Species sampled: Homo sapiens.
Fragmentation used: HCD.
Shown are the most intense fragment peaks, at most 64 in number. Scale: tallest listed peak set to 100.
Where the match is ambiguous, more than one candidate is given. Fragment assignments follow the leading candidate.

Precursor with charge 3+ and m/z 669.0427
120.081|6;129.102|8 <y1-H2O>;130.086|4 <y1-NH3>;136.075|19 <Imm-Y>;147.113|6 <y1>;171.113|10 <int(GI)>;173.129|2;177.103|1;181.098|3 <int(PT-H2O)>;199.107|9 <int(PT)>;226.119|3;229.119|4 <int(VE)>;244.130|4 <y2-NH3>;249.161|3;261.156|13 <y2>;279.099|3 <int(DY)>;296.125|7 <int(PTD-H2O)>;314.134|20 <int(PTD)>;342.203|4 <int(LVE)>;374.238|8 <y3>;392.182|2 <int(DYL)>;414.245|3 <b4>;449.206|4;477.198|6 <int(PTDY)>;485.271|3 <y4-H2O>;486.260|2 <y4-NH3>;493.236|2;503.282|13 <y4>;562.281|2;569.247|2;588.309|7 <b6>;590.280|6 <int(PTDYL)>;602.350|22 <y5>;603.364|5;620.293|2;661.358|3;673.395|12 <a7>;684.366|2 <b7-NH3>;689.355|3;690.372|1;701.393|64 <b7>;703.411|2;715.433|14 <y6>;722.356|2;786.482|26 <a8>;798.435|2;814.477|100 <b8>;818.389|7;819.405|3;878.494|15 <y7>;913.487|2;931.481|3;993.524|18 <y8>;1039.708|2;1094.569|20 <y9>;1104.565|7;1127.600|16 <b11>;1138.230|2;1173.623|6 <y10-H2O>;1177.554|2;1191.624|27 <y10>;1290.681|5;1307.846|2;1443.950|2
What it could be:
* SGIRSSLLPTDYLVEINK | confident, 99%
Chemical formula: C89H149N23O29
Error: +8.5 ppm
Explained intensity: 86%
Bond coverage: 13 of 17
Species: Homo sapiens